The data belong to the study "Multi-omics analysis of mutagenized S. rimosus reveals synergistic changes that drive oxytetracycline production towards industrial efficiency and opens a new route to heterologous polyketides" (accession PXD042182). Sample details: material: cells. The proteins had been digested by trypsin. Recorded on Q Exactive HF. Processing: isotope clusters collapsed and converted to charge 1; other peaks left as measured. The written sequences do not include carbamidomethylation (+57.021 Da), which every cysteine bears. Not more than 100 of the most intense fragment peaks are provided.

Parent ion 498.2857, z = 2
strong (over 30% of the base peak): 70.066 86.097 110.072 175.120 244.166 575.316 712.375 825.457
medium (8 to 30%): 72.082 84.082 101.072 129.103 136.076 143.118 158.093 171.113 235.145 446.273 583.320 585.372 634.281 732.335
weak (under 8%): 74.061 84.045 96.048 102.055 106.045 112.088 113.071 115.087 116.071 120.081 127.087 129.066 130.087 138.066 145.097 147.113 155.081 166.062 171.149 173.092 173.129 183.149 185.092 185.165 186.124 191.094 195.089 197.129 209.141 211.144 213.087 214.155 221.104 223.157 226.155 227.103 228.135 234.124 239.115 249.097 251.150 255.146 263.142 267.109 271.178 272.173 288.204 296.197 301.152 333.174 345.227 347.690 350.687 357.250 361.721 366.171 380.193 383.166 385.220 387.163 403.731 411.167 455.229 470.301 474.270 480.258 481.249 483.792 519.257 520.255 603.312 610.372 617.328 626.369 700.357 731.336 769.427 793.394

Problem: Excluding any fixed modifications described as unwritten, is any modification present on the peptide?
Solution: No reportable modification.

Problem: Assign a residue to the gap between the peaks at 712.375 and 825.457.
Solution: The spacing of 113.082 matches leucine or isoleucine (L/I), whose residue mass is 113.084.

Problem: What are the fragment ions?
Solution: y1 +R = 175.120; y2 +L = 288.204; y4 +SA = 446.273; y5 +E = 575.316; y6 +H = 712.375; y7 +I = 825.457; b2 +AV = 171.113; y1-NH3 = 158.093; y2-NH3 = 271.178; y6-H2O++ = 347.690; a2 = 143.118; int. IH-CO = 223.157; int. HE-CO = 239.115; int. HE-H2O = 249.097; int. IH = 251.150; int. HE = 267.109; int. IHE = 380.193; V immonium = 72.082; E-H2O immonium = 84.045; L/I immonium = 86.097; E immonium = 102.055; H immonium = 110.072; R-NH3 immonium = 112.088

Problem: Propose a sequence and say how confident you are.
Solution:
* AVIHESALR (confidence 0.99)

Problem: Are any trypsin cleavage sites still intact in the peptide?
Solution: No.

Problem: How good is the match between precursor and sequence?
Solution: The theoretical value, m/z 498.2853, yields a relative error of +0.9 ppm.